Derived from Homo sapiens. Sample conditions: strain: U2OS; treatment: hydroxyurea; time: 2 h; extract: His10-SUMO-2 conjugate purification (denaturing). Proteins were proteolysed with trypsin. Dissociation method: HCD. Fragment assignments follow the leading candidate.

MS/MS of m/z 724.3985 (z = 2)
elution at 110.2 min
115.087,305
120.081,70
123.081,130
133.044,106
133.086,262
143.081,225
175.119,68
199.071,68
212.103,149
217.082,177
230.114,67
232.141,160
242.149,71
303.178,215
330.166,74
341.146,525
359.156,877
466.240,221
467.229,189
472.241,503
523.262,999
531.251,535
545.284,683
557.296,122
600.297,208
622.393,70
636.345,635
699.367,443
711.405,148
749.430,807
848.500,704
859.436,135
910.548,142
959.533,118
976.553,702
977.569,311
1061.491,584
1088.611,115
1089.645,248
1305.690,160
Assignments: a1 = 115.087; b1 = 143.081; y1 = 175.119; int SE-H2O = 199.071; b2-H2O = 212.103; int SE = 217.082; b2 = 230.114; y2 = 232.141; int LQ = 242.149; y3 = 303.178; int SEL = 330.166; b3-H2O = 341.146; b3 = 359.156; y4 = 466.240; b4 = 472.241; y5 = 523.262; b5 = 600.297; y6 = 636.345; b6 = 699.367; y7 = 749.430; y8 = 848.500; y9-NH3 = 959.533; y9 = 976.553; y10 = 1089.645
Sequence: (carb)-VSELQVLLGYAGR (prob. 0.99)
Molecular formula: C64H106N18O20; Calculated monoisotopic mass: 1446.7831 Da; Precursor mass error: -0.4 ppm; Matched intensity: 69%; Bonds covered: 12 of 12; Species: Homo sapiens